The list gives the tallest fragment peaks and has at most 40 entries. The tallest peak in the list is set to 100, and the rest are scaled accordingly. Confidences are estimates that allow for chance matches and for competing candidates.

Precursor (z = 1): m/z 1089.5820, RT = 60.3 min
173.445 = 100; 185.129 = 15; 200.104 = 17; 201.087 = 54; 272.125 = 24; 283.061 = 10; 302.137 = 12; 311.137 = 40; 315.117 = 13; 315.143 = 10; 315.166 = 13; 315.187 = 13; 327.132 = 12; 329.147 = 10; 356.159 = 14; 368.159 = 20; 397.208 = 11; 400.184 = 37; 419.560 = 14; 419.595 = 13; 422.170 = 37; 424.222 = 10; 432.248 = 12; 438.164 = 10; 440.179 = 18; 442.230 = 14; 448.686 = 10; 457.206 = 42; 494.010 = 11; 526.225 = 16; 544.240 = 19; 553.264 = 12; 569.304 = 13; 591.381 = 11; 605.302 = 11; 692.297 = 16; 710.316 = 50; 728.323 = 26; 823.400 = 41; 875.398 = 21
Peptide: AEAQGSTTLLV
Match probability: 0.98
Lower-ranked matches: none in contention
Formula: C46H80N12O18
Mass error: +3.1 ppm
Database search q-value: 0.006
From protein: Nuclear pore membrane glycoprotein 210 (NUP210, Q8TEM1)
Taxon: Homo sapiens
Observed mass: 1088.575 Da
Peaks accounted for: 201.087 b2; 457.206 b5; 311.137 EAQ-H2O internal; 400.184 b4; 728.323 b8-H2O; 272.125 b3; 544.240 b6; 440.179 b5-NH3; 526.225 b6-H2O; 329.147 EAQ internal

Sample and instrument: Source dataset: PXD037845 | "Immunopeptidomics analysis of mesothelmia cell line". The biological source of the sample is Homo sapiens. The peptides under study were measured in the absence of a protease digestion step. Spectrometer: Orbitrap Fusion.